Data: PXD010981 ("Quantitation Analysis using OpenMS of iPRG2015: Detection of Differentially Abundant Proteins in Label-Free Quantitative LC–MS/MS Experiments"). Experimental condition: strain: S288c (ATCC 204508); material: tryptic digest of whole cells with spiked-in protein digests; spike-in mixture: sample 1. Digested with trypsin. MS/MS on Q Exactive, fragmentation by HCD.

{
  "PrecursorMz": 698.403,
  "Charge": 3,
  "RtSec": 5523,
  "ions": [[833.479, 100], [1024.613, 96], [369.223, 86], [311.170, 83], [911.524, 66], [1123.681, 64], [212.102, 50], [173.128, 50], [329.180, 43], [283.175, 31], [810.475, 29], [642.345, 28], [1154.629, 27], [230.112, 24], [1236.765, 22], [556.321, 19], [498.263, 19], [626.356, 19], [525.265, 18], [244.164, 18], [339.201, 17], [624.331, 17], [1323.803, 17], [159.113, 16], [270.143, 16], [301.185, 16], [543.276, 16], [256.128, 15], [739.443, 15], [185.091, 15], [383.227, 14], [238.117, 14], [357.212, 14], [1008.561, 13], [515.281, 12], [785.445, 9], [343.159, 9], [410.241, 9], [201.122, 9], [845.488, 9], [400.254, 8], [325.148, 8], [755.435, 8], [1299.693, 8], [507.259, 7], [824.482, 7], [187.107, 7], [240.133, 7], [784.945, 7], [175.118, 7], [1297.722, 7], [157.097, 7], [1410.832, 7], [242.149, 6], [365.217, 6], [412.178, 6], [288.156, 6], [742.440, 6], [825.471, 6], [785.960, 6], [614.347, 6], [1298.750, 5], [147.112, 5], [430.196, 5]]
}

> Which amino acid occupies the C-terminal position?
Arginine, i.e. R.

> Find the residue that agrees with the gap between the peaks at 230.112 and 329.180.
The observed gap, 99.068, agrees with the residue mass of valine (V), 99.068.

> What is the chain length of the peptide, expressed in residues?
It contains 21 residues.

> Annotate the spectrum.
157.097 is PS-CO internal, 159.113 is SV-CO internal, 173.128 is SL-CO internal, 175.118 is y1, 185.091 is PS internal, 187.107 is SV internal, 201.122 is SL internal, 212.102 is b3-H2O, 230.112 is b3, 238.117 is PSA-H2O internal, 256.128 is PSA internal, 270.143 is SSL-H2O internal, 288.156 is SSL internal, 301.185 is a4, 311.170 is b4-H2O, 329.180 is b4, 343.159 is PSAS internal, 357.212 is ASVV internal, 369.223 is y3, 383.227 is SVVP internal, 410.241 is b5-H2O, 498.263 is y4, 543.276 is PSASSL internal, 626.356 is y5, 739.443 is y6, 784.945 is y15++, 785.445 is y15++ 13C, 810.475 is y7, 824.482 is y16-H2O++, 833.479 is y16++, 911.524 is y8, 1024.613 is y9, 1123.681 is y10, 1236.765 is y11, 1323.803 is y12, 1410.832 is y13

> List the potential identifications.
* AASVVPSASSLVITALKEPPR (confidence 99%)

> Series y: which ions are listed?
y1, y3, y4, y5, y6, y7, y8, y9, y10, y11, y12, y13, y15 and y16.

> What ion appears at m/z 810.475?
The ion observed at m/z 810.475 is y7. It represents the last 7 residues (ALKEPPR), charge 1+.

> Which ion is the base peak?
m/z 833.479 is assigned as y16++, that is, the last 16 residues (PSASSLVITALKEPPR), charge 2+.